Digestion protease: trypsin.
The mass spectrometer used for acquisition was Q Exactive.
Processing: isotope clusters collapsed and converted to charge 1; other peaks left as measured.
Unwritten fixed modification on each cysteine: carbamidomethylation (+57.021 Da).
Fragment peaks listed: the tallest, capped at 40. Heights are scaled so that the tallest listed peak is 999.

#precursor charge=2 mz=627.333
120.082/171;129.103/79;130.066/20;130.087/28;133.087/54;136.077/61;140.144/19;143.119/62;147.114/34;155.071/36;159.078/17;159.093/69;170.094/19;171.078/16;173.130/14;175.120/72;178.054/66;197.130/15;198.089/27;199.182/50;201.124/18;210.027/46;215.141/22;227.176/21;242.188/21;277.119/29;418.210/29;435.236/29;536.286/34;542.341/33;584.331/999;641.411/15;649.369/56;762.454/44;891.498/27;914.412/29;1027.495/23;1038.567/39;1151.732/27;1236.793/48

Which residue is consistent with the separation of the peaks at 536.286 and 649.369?
Spacing 113.083 -> leucine or isoleucine (L/I), residue mass 113.084.

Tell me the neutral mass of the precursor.
1252.651 Da; that is (m/z − 1.00728) times 2.

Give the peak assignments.
F immonium: 120.082
y1: 175.120
Y immonium: 136.077
y5: 649.369
y6: 762.454
y8: 1038.567
y4: 536.286
y3-NH3: 418.210
y3: 435.236
b2-H2O: 198.089
y7: 891.498

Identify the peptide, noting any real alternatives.
QSFEIITPYR - probable, 90%